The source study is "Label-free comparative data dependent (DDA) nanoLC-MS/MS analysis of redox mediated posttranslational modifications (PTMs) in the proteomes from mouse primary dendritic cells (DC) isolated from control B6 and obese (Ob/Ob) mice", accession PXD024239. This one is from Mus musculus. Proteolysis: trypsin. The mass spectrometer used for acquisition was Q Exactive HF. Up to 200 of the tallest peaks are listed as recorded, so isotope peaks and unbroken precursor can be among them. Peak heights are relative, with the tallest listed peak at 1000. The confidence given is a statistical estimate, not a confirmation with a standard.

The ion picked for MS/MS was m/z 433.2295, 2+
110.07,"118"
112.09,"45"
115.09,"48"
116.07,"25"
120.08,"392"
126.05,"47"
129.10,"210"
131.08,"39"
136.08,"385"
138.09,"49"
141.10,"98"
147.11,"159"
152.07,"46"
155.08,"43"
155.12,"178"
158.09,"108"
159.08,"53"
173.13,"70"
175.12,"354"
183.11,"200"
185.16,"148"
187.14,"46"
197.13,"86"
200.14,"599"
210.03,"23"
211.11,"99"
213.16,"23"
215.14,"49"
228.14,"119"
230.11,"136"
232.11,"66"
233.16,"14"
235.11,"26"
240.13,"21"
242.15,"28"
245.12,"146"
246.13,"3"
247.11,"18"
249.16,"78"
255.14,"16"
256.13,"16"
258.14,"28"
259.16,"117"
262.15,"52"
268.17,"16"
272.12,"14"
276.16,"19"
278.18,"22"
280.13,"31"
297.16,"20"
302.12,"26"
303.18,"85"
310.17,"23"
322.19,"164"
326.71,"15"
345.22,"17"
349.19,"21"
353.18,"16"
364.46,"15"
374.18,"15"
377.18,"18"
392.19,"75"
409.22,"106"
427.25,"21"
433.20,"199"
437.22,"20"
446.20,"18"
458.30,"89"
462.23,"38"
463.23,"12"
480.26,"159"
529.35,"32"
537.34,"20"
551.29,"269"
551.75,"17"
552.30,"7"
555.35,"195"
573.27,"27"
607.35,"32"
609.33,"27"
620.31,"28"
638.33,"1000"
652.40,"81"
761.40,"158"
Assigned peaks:
m/z 175.12: y_1 +R
m/z 262.15: y_2 +S
m/z 409.22: y_3 +F
m/z 480.26: y_4 +A
m/z 551.29: y_5 +A
m/z 638.33: y_6 +S
m/z 228.14: b_2 +NL
m/z 158.09: y_1-NH3
m/z 245.12: y_2-NH3
m/z 392.19: y_3-NH3
m/z 463.23: y_4-NH3
m/z 620.31: y_6-H2O
m/z 211.11: b_2-NH3
m/z 297.16: b_3-H2O
m/z 200.14: a_2
m/z 131.08: internal-SA-CO
m/z 159.08: internal-SA
m/z 230.11: internal-SAA
m/z 235.11: internal-FS
m/z 112.09: imm(R-NH3)
m/z 120.08: imm(F)
m/z 246.13: y_2-NH3 iso1
Proposed sequence: NLSAAFSR, confident
Chemical formula: C37H60N12O12
Calculated mass: 864.4454 Da
Error: -1.1 ppm
Explained intensity: 49%
Bond coverage: 6 of 7
Organism: Mus musculus
Neutral mass: 864.444 Da
Cleavage: one end was not made by the enzyme